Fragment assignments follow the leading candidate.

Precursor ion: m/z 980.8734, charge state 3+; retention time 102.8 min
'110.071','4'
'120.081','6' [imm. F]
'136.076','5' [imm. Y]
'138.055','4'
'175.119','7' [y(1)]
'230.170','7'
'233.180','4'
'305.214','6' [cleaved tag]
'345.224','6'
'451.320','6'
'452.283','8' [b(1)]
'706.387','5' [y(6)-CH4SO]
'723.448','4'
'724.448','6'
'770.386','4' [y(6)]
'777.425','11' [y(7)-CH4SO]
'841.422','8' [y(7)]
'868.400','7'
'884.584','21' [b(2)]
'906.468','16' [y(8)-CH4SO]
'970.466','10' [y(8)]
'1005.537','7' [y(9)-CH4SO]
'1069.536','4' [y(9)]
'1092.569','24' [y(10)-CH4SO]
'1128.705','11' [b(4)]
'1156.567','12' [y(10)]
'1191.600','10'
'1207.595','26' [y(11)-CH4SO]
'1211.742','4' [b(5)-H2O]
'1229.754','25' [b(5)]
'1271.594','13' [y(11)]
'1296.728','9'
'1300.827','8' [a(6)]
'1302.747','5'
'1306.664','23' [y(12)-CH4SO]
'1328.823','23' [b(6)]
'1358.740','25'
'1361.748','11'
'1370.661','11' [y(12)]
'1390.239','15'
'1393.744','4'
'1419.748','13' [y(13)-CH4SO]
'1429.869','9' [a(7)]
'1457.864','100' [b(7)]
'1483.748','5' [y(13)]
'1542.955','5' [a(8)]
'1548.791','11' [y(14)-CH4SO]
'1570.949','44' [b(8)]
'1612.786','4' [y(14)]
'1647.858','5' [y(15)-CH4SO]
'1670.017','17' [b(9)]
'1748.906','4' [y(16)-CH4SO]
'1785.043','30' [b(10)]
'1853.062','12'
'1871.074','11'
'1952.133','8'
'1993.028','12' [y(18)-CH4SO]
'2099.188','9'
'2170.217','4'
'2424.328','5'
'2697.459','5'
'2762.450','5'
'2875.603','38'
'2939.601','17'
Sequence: [+304.2071]-FK[+304.2071]PFTVEIVDSVEAYATM[+15.9949]LR, probability 0.99
Bonds covered: 14 of 19
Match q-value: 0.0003
From protein: Phosphoglucomutase-1 (Pgm1, P38652)
Position in protein: 181-200
Taxon: Rattus norvegicus
Measured neutral mass: 2939.598 Da
Order not shown by the fragments: P3-F4, Y15-L19

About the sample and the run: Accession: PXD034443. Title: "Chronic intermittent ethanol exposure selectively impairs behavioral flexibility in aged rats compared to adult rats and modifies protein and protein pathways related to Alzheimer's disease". The sample was sourced from Rattus norvegicus. Conditions of this sample: material: hippocampus; time: young adult (8 weeks old at start); tmt mix: ethanol gavage and water gavage rats; fraction: 15. Digestion of the proteins employed trypsin. For these measurements the instrument was Q Exactive HF.